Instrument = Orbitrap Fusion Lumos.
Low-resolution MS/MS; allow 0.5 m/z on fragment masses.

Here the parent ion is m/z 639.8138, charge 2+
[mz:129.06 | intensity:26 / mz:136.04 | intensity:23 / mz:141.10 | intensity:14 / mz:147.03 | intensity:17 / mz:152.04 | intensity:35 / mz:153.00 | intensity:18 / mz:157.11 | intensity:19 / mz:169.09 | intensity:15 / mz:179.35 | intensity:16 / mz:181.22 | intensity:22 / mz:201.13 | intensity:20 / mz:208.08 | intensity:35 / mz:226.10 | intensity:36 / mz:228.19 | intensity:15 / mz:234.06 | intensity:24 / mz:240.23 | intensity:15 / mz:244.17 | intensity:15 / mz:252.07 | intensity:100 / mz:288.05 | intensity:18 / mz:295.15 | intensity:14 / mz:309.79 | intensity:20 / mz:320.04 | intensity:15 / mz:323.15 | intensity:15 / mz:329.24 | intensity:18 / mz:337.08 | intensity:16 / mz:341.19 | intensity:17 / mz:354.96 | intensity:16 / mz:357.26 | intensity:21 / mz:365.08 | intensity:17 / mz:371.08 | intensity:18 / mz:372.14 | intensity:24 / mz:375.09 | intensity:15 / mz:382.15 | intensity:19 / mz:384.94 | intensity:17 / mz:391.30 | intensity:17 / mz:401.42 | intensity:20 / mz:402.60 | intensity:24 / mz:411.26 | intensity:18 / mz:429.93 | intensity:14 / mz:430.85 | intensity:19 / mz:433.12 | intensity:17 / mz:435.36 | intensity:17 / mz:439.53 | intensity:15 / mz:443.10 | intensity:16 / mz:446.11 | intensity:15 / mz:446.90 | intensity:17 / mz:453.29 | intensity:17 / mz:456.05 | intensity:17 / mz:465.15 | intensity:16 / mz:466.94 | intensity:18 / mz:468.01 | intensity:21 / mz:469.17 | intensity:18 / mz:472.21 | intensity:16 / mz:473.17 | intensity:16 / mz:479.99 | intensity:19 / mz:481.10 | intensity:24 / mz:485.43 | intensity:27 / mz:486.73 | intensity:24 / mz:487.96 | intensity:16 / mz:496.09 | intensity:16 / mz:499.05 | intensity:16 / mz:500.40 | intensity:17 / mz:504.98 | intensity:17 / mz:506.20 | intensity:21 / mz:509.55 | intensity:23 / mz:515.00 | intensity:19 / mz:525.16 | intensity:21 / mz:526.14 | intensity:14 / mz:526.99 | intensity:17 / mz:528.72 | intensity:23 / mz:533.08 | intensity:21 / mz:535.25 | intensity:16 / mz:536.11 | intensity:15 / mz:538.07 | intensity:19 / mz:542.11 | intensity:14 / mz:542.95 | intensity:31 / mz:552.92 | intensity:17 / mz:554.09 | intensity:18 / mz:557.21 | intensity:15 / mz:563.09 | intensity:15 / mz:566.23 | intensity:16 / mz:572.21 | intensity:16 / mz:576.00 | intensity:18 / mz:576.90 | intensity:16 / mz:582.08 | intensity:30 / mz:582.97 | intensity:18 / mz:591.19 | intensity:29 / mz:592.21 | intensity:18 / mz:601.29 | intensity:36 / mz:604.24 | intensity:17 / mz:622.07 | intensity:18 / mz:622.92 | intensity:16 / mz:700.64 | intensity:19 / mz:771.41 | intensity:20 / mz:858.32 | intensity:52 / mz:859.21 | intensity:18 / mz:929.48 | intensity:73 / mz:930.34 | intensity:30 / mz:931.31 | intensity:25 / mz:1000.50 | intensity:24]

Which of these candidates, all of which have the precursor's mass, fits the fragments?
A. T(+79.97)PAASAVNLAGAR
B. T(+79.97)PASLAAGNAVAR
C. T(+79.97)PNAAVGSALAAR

A = T(+79.97)PAASAVNLAGAR. The number of matched b and y ions is 9 for A, 6 for B and 6 for C.

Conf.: confident
Peak identities: 601.29 -> y6, 771.41 -> y8, 858.32 -> y9, 929.48 -> y10, 1000.50 -> y11, 157.11 -> y1-18, 252.07 -> b3-98, 323.15 -> b4-98, 859.21 -> y9 iso1, 930.34 -> y10 iso1